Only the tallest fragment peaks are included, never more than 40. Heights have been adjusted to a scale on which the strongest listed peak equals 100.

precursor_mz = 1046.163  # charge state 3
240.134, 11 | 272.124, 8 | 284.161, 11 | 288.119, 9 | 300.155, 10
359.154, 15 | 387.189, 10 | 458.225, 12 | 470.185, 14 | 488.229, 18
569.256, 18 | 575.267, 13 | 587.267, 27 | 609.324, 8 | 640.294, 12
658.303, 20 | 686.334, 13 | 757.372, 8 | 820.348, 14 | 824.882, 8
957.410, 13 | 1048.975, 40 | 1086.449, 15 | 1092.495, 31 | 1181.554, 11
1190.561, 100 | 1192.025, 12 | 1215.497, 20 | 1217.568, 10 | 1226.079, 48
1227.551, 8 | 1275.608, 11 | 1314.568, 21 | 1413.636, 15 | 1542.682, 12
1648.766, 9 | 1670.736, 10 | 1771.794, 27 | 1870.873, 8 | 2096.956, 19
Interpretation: VSAEAEVAPVSPEVTQEVVEEHC[+71.0371]ASPEDK
Match confidence: moderate, 75%
Interpreted peaks:
240.134, 11 b3-H2O | 272.124, 8 AEA internal | 284.161, 11 PVS internal | 288.119, 9 SAE internal | 300.155, 10 AEV internal
359.154, 15 TQE internal | 387.189, 10 b4 | 458.225, 12 b5 | 470.185, 14 HC[+71.0371]AS internal | 488.229, 18 y4
569.256, 18 b6-H2O | 575.267, 13 y5 | 587.267, 27 b6 | 609.324, 8 PVSPEV internal | 640.294, 12 n/a
658.303, 20 n/a | 686.334, 13 b7 | 757.372, 8 b8 | 820.348, 14 y7 | 824.882, 8 n/a
957.410, 13 y8 | 1048.975, 40 y18++ | 1086.449, 15 y9 | 1092.495, 31 y19++ | 1181.554, 11 y21-H2O++
1190.561, 100 y21++ | 1192.025, 12 n/a | 1215.497, 20 y10 | 1217.568, 10 y22-NH3++ | 1226.079, 48 y22++
1227.551, 8 n/a | 1275.608, 11 y23++ | 1314.568, 21 y11 | 1413.636, 15 y12 | 1542.682, 12 y13
1648.766, 9 n/a | 1670.736, 10 y14 | 1771.794, 27 y15 | 1870.873, 8 y16 | 2096.956, 19 y18

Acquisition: Organism of origin: Homo sapiens. Sample conditions: material: cells; extract: anti-Flag immunoprecipitation. The proteins had been digested by trypsin. Spectra from Q Exactive HF, fragmentation method HCD.